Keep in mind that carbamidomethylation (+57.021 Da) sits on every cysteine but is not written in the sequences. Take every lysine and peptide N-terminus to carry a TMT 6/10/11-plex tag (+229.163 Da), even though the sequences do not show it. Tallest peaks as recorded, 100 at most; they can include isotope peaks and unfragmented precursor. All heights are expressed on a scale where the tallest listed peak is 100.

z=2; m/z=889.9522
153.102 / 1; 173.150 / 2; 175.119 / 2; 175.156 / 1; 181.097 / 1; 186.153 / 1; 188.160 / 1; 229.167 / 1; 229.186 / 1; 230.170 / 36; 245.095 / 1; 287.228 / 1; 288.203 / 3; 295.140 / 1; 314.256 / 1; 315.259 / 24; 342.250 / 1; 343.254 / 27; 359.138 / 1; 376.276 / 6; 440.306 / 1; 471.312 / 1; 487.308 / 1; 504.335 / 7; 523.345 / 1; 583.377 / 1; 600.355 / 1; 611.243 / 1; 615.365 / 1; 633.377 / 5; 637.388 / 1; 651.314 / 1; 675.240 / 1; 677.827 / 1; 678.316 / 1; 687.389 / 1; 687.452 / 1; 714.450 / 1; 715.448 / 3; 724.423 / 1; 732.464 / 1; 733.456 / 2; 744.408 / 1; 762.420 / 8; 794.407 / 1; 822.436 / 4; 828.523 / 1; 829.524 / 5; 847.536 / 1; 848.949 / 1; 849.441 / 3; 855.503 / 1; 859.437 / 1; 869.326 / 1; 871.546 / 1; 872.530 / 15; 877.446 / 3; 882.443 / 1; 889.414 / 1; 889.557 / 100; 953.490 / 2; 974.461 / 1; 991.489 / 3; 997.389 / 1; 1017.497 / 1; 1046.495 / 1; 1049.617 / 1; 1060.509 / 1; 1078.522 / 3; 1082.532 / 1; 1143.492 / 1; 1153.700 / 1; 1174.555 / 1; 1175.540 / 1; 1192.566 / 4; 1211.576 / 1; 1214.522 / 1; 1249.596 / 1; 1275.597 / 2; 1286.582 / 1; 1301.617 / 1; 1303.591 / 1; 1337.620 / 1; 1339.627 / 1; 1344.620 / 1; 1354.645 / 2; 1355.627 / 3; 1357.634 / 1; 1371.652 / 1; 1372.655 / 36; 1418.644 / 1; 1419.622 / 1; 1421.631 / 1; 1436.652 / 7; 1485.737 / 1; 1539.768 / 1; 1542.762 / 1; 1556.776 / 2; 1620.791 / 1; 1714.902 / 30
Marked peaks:
376.276 y1
504.335 y2
633.377 y3
762.420 y4
877.446 y5
991.489 y6
1078.522 y7
1192.566 y8
1436.652 y10
343.254 b1
440.306 b2
487.308 y2-17
615.365 y3-18
744.408 y4-18
859.437 y5-18
974.461 y6-17
1060.509 y7-18
1174.555 y8-18
1175.540 y8-17
1275.597 y9-64
1372.655 y10-64
1418.644 y10-18
1419.622 y10-17
523.345 b3-64
637.388 b4-64
724.423 b5-64
953.490 b7-64
1082.532 b8-64
1211.576 b9-64
1339.627 b10-64
315.259 a1
359.138 int. PM(+15.99)N
675.240 int. PM(+15.99)NSND
230.170 cleaved tag
Hits:
1) IPM(+15.99)NSNDEEQK - high
PTMs: oxidation on M3 | Formula: C68[13C]8H125N17[15N]2O27S | Monoisotopic mass: 1777.8922 Da | Precursor mass error: -1.3 ppm | Share of listed intensity explained: 47% | Observed mass: 1777.890 Da

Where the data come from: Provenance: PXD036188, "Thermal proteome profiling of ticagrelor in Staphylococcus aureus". The sample is from Staphylococcus aureus. Experimental condition: tmt mix: ticagrelor doses and temperatures (2D thermal proteome profiling). enzyme=trypsin. The spectra were recorded on Q Exactive.